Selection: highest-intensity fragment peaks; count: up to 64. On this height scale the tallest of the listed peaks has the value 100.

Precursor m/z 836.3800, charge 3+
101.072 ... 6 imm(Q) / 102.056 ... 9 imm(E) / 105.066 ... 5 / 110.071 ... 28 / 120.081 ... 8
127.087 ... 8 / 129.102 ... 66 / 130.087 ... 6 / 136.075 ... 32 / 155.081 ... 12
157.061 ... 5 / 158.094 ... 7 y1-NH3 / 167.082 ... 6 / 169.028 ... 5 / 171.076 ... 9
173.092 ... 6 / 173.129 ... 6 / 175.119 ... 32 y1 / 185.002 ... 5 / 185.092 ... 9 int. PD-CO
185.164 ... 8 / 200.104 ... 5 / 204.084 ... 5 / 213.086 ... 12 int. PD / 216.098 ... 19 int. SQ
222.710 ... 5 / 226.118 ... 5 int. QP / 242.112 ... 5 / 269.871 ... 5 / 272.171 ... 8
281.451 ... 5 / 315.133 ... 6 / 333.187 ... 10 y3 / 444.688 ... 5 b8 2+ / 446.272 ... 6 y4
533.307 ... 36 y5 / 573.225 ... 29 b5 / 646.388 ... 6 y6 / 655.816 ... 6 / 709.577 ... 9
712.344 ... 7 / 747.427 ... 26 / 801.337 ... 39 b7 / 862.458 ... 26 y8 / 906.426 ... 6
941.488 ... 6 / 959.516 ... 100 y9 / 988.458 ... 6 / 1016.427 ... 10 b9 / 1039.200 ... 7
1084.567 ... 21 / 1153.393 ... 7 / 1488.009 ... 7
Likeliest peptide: RDGEDLDSQGDGSSQPDTISIASR via the M+1 peak
Match confidence: good, 85%
Alternative assignments: something unlisted (speculative, 15%)
Modifications: none | Molecular formula: C98H160N32O45 | Share of listed intensity explained: 50% | Protein: Triple functional domain protein (TRIO, O75962) | Residues: 1620-1643

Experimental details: Taxonomy: Homo sapiens. Experimental condition: material: primary fibroblasts; treatment: untreated control; extract: nuclear protein fraction; method: LC-MS/MS Q Exactive, data-dependent, label-free. Protease: trypsin. Peptide fragmentation: HCD.